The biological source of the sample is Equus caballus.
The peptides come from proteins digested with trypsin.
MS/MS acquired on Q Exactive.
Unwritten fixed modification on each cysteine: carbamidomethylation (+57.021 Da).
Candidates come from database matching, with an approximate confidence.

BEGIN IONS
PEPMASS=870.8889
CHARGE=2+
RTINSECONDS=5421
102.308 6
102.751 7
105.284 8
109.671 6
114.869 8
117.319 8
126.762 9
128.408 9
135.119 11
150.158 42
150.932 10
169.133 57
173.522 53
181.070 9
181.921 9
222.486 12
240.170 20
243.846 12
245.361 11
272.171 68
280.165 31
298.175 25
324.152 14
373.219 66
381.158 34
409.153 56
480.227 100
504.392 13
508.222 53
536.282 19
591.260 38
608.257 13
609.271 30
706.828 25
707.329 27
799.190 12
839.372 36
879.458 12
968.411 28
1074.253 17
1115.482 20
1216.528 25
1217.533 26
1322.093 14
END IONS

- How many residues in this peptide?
  Residues: 15.

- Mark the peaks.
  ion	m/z
y2	272.171
y3	373.219
y4	536.282
y7	839.372
y8	968.411
y9	1115.482
y10	1216.528
y12++	706.828
internal PVT-H2O	280.165
internal PVT	298.175
y12++ isotope	707.329
y10 isotope	1217.533

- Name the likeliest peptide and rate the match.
  * CPAPVTFEN(deam)GMYTPR (prob. 90%)

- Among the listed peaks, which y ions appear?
  y2, y3, y4, y7, y8, y9, y10 and y12.

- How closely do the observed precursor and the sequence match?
  Theoretical m/z = 870.8896, thus error = -0.9 ppm.